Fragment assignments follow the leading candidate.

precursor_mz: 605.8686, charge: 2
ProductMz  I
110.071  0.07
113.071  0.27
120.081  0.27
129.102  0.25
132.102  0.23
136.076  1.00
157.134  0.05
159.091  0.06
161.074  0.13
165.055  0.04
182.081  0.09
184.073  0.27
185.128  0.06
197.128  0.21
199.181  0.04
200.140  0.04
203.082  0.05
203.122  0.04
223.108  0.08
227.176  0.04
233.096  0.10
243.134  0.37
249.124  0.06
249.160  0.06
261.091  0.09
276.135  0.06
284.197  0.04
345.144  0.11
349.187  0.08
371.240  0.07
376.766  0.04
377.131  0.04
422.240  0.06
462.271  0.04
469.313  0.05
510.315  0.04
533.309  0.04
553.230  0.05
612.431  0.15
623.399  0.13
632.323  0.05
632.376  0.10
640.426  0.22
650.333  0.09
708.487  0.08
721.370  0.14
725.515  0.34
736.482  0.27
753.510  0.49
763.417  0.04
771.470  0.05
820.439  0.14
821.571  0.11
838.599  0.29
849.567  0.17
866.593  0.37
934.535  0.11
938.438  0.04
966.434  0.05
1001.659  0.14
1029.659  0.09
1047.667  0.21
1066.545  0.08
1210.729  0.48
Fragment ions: 136.08: Imm-Y; 182.08: y1+; 345.14: y2+; 371.24: int RTI; 510.32: b4-NH3+; 612.43: a5+; 623.40: b5-NH3+; 640.43: b5+; 725.52: a6+; 736.48: b6-NH3+; 753.51: b6+; 838.60: a7+; 849.57: b7-NH3+; 866.59: b7+; 1001.66: a8+; 1029.66: b8+; 1210.73: parent+
Peptide candidates:
1. RRTILLLYY (0.99)
Formula: C58H95N15O13
Error: -0.6 ppm
Share of listed intensity explained: 49%
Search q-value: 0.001
Taxon: Homo sapiens
Measured neutral mass: 1209.723 Da
Residues whose order the peaks leave open: R1-L5

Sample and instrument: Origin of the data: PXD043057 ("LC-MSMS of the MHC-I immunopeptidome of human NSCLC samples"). The sample derives from Homo sapiens. A protease was not used on the sample before the peptides were measured. Data were collected on orbitrap.